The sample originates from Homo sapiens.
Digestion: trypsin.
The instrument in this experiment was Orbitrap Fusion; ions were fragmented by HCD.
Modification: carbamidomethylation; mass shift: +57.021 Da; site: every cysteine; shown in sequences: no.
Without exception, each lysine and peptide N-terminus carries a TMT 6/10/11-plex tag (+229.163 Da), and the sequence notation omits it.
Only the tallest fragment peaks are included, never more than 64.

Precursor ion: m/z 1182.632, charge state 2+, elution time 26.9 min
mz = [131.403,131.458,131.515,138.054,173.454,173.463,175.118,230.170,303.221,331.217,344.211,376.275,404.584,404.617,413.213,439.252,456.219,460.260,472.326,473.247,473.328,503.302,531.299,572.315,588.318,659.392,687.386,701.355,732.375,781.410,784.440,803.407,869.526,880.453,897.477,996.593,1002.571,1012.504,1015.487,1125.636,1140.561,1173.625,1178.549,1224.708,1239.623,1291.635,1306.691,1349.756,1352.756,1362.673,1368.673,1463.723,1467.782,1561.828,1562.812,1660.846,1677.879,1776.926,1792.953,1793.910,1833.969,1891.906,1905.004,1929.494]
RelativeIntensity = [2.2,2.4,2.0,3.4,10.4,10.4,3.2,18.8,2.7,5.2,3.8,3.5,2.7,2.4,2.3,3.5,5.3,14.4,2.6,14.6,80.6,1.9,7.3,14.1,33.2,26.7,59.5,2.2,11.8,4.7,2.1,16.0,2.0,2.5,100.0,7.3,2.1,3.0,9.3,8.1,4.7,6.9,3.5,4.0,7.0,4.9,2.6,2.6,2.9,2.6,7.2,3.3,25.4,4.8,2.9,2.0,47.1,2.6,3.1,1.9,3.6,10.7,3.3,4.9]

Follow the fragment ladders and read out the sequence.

The precursor ion at m/z 1182.632 carries charge 2+, so its neutral mass is 2363.249 Da.

Here is the y series, read from the C-terminus and starting from water plus a proton (19.018):
y1 175.118: +156.100 = R
y? 473.247: +298.129 = an open gap
y? 572.315: +99.068 = V
y? 701.355: +129.040 = E
y? 897.477: +196.122 = maybe P + V; order not shown
y? 1012.504: +115.027 = D
y? 1140.561: +128.057 = Q
y? 1239.623: +99.062 = V
y? 1368.673: +129.050 = E
y? 1677.879: +309.206 = an open gap
y? 1833.969: +156.090 = maybe R, or G + V; order not shown
y? 1905.004: +71.035 = A
From: last y ion; to: whole peptide (MH+); difference: 459.25 = maybe E + T, or M + V, after taking off the terminal +229.16; order not shown

Beginning at a proton (1.007), read the b ions from the N-terminus:
b1 331.217: +330.210 = T with the terminal +229.16
b2 460.260: +129.043 = E
b3 531.299: +71.039 = A
b4 588.318: +57.019 = G
b5 687.386: +99.068 = V
b6 784.440: +97.054 = P
b8 996.593: +212.153 = maybe L/I + V; order not shown
b9 1125.636: +129.043 = E
b10 1224.708: +99.072 = V
b11 1352.756: +128.048 = Q
b12 1467.782: +115.026 = D
b? 1792.953: +325.171 = an open gap

Sequence with mass gaps: TEAGVP[gap 212.153]EVQD[gap 196.122]EV[gap 298.129]R.

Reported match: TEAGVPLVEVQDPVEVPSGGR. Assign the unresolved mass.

The gap of 212.153 is LV, calculated 212.152.
The gap of 196.122 is PV, calculated 196.121.
The gap of 298.129 is PSGG, calculated 298.128.
Calculated mass 2363.254 Da; observed 2363.249 Da.

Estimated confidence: 0.99
Annotated peaks:
- 175.118: y1+
- 230.170: cleaved tag
- 303.221: a1+
- 331.217: b1+
- 439.252: int(PLVE)
- 456.219: y5-NH3+
- 460.260: b2+
- 473.247: y5+
- 503.302: a3+
- 531.299: b3+
- 572.315: y6+
- 588.318: b4+
- 659.392: a5+
- 687.386: b5+
- 701.355: y7+
- 784.440: b6+
- 880.453: y9-NH3+
- 897.477: y9+
- 996.593: b8+
- 1012.504: y10+
- 1125.636: b9+
- 1140.561: y11+
- 1173.625: prec-H2O++
- 1224.708: b10+
- 1239.623: y12+
- 1352.756: b11+
- 1368.673: y13+
- 1467.782: b12+
- 1562.812: y15-H2O+
- 1660.846: y16-NH3+
- 1677.879: y16+
- 1792.953: b15+
- 1833.969: y18+
- 1905.004: y19+
Likely interfering peptide: NTGTEAPDYLATVDVDPK (2+, m/z 1182.62): y1+ 376.275, y2+ 473.328, b5+ 732.375, b6+ 803.407, y7+ 1002.571, b8+ 1015.487, b9+ 1178.549, b10+ 1291.635, y10+ 1349.756, b11+ 1362.673, b12+ 1463.723, y12+ 1561.828, b16+ 1891.906